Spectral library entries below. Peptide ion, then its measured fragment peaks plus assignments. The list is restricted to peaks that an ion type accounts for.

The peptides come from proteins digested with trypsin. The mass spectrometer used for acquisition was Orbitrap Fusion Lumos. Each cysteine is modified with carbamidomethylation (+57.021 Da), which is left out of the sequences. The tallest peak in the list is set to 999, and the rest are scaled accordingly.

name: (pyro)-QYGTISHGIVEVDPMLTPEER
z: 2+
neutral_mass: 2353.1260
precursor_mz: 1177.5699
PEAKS
(110.071 m/z, 91) [imm(H)]
(175.118 m/z, 62) [y1+]
(195.087 m/z, 28) [internal HG]
(197.103 m/z, 37) [internal SH-CO]
(225.098 m/z, 29) [internal SH]
(282.119 m/z, 53) [internal SHG]
(304.161 m/z, 81) [y2+]
(308.172 m/z, 28) [internal HGI]
(415.159 m/z, 93) [b4-H2O+]
(433.172 m/z, 77) [b4+]
(513.232 m/z, 41) [y4-NH3+]
(528.246 m/z, 33) [b5-H2O+]
(530.261 m/z, 97) [y4+]
(546.254 m/z, 27) [b5+]
(615.276 m/z, 27) [b6-H2O+]
(631.306 m/z, 70) [y5+]
(633.292 m/z, 38) [b6+]
(742.353 m/z, 36) [a7+]
(744.387 m/z, 41) [y6+]
(752.334 m/z, 41) [b7-H2O+]
(770.350 m/z, 99) [b7+]
(827.367 m/z, 179) [b8+]
(912.454 m/z, 41) [a9+]
(940.452 m/z, 105) [b9+]
(972.479 m/z, 999) [y8+]
(1039.525 m/z, 39) [b10+]
(1040.512 m/z, 31) [y19++]
(1087.515 m/z, 56) [y9+]
(1168.572 m/z, 56) [b11+]
(1169.532 m/z, 22) [y10-NH3+]
(1315.603 m/z, 72) [y11+]
(1382.646 m/z, 54) [b13+]
(1414.682 m/z, 118) [y12+]
(1584.799 m/z, 139) [y14+]
Est. probability: 99%

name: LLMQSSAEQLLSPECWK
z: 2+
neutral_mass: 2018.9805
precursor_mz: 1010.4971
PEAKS
(101.070 m/z, 47) [imm(Q)]
(104.053 m/z, 102) [imm(M)]
(147.112 m/z, 32) [y1+]
(159.091 m/z, 31) [imm(W)]
(198.087 m/z, 25) [internal QS-H2O]
(199.180 m/z, 267) [a2+]
(201.086 m/z, 26) [internal AE]
(216.097 m/z, 36) [internal QS]
(227.102 m/z, 61) [internal PE]
(227.175 m/z, 360) [b2+]
(240.096 m/z, 24) [internal EQ-H2O]
(245.130 m/z, 35) [internal LM]
(258.108 m/z, 27) [internal EQ]
(260.106 m/z, 183) [internal MQ]
(296.123 m/z, 29) [internal SPE-H2O]
(314.134 m/z, 29) [internal SPE]
(316.164 m/z, 35) [y2-NH3+]
(329.142 m/z, 37) [internal AEQ]
(333.191 m/z, 128) [y2+]
(347.135 m/z, 51) [internal MQS]
(358.218 m/z, 31) [b3+]
(373.190 m/z, 33) [internal LMQ]
(387.133 m/z, 180) [internal PEC]
(474.166 m/z, 55) [internal SPEC]
(493.221 m/z, 338) [y3+]
(573.209 m/z, 43) [internal PECW]
(622.263 m/z, 61) [y4+]
(701.300 m/z, 34) [y5-H2O+]
(713.368 m/z, 22) [b7-H2O+]
(719.316 m/z, 999) [y5+]
(788.334 m/z, 43) [y6-H2O+]
(806.348 m/z, 719) [y6+]
(919.431 m/z, 232) [y7+]
(1032.520 m/z, 155) [y8+]
(1160.575 m/z, 47) [y9+]
(1289.623 m/z, 101) [y10+]
(1360.646 m/z, 73) [y11+]
(1447.675 m/z, 82) [y12+]
(1534.716 m/z, 113) [y13+]
Est. probability: 99%

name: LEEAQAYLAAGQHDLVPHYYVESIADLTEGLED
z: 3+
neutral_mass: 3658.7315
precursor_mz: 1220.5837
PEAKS
(102.055 m/z, 142) [imm(E)]
(134.045 m/z, 123) [y1+]
(143.118 m/z, 314) [internal GL-CO]
(171.113 m/z, 194) [internal GL]
(187.071 m/z, 125) [internal AD]
(200.103 m/z, 174) [internal AQ]
(215.139 m/z, 718) [a2+]
(231.098 m/z, 211) [internal TE]
(235.119 m/z, 210) [internal PH]
(243.134 m/z, 999) [b2+]
(245.076 m/z, 953) [y2-H2O+]
(263.087 m/z, 300) [y2+]
(288.118 m/z, 389) [internal TEG]
(300.155 m/z, 274) [internal IAD]
(330.126 m/z, 140) [internal EEA]
(372.176 m/z, 331) [b3+]
(401.202 m/z, 190) [internal ESIA]
(443.213 m/z, 241) [b4+]
(561.238 m/z, 304) [internal PHYY]
(571.272 m/z, 128) [b5+]
(642.308 m/z, 287) [b6+]
(660.312 m/z, 234) [internal PHYYV]
(789.353 m/z, 202) [internal PHYYVE]
(805.368 m/z, 149) [b7+]
(918.451 m/z, 134) [b8+]
(989.483 m/z, 238) [b9+]
(1060.519 m/z, 141) [b10+]
(1126.521 m/z, 131) [b20-H2O++]
(1185.066 m/z, 138) [b21++]
(1340.655 m/z, 131) [b24-H2O++]
(1709.840 m/z, 450) [b16+]
(1943.928 m/z, 314) [b18+]
(2107.007 m/z, 239) [b19+]
(2270.048 m/z, 247) [b20+]
(2498.166 m/z, 132) [b22+]
(2567.190 m/z, 354) [b23-H2O+]
(2585.202 m/z, 220) [b23+]
(2769.313 m/z, 131) [b25+]
(2884.336 m/z, 841) [b26+]
(2997.431 m/z, 123) [b27+]
Est. probability: 99%

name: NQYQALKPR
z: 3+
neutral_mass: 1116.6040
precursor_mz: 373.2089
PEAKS
(101.071 m/z, 56) [imm(Q)]
(136.076 m/z, 335) [imm(Y)]
(158.092 m/z, 23) [y1-NH3+]
(175.119 m/z, 305) [y1+]
(192.124 m/z, 30) [y3-NH3++]
(200.636 m/z, 30) [y3++]
(226.082 m/z, 60) [b2-NH3+]
(242.186 m/z, 45) [internal LK]
(243.107 m/z, 31) [b2+]
(255.143 m/z, 80) [y2-NH3+]
(257.178 m/z, 54) [y4++]
(272.171 m/z, 702) [y2+]
(292.128 m/z, 92) [internal QY]
(383.243 m/z, 27) [y3-NH3+]
(400.267 m/z, 286) [y3+]
(438.256 m/z, 35) [y7++]
(513.350 m/z, 289) [y4+]
(584.387 m/z, 598) [y5+]
(695.420 m/z, 999) [y6-NH3+]
(712.447 m/z, 202) [y6+]
Est. probability: 99%

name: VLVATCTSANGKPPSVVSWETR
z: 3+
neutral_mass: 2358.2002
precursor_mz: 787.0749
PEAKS
(133.043 m/z, 13) [imm(C(cam))]
(143.117 m/z, 13) [internal VA-CO]
(171.112 m/z, 18) [internal VA]
(175.118 m/z, 18) [y1+]
(185.165 m/z, 215) [a2+]
(186.123 m/z, 19) [internal GK]
(213.159 m/z, 250) [b2+]
(254.150 m/z, 12) [internal VAT-H2O]
(262.085 m/z, 30) [internal TC]
(272.161 m/z, 11) [internal VAT]
(276.166 m/z, 49) [y2+]
(284.197 m/z, 14) [internal LVA]
(300.165 m/z, 16) [internal NGK]
(312.228 m/z, 57) [b3+]
(330.141 m/z, 11) [internal SANG]
(678.321 m/z, 61) [y5+]
(777.388 m/z, 50) [y6+]
(876.462 m/z, 24) [y7+]
(938.463 m/z, 29) [y17++]
(963.488 m/z, 46) [y8+]
(1015.994 m/z, 24) [y19-NH3++]
(1060.541 m/z, 139) [y9+]
(1074.019 m/z, 25) [y20++]
(1139.588 m/z, 13) [y10-H2O+]
(1140.571 m/z, 35) [y10-NH3+]
(1157.592 m/z, 999) [y10+]
(1285.694 m/z, 17) [y11+]
(1342.700 m/z, 26) [y12+]
(1456.759 m/z, 34) [y13+]
(1614.829 m/z, 19) [y15+]
(1715.869 m/z, 40) [y16+]
(1959.924 m/z, 20) [y18-NH3+]
(1976.953 m/z, 79) [y18+]
(2047.986 m/z, 106) [y19+]
Est. probability: 99%